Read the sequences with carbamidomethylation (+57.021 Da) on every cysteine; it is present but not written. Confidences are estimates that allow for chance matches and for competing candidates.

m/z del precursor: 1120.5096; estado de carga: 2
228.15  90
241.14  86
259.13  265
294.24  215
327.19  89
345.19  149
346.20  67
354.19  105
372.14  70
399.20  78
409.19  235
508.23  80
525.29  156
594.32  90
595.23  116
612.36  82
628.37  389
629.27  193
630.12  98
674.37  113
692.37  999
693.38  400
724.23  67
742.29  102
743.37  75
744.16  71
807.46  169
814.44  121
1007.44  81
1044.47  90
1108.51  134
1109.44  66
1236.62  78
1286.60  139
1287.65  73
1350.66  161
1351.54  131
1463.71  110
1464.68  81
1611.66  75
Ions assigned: 241.14: b2-H2O+, 259.13: b2+, 294.24: y2+, 354.19: b3-H2O+, 372.14: b3+, 409.19: y3+, 508.23: y4+, 525.29: b5-H2O+, 595.23: y5+, 612.36: b6-H2O+, 674.37: y6-H2O+, 692.37: y6+, 693.38: y6+ isotope, 807.46: y7+, 1007.44: y9+, 1108.51: y10+, 1109.44: y10+ isotope, 1236.62: y11+, 1350.66: y12+, 1351.54: y12+ isotope, 1463.71: y13+, 1464.68: y13+ isotope
ID: EELNGSFLNQTEADPSVDM[+15.9949]K (firm, 99%)
Measured neutral mass: 2239.005 Da

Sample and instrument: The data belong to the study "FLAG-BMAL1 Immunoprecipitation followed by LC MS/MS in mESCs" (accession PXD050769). The sample was prepared from Mus musculus. Sample conditions: strain: embryonic stem cells; material: nuclear extract; genotype: FLAG-BMAL1 expressing; treatment: anti-FLAG immunoprecipitation; extract: anti-FLAG pull-down, on-bead tryptic digest. The protease here was trypsin. Fragmentation by HCD; spectra measured on LTQ Orbitrap. Expect fragment mass errors of up to 0.5 m/z.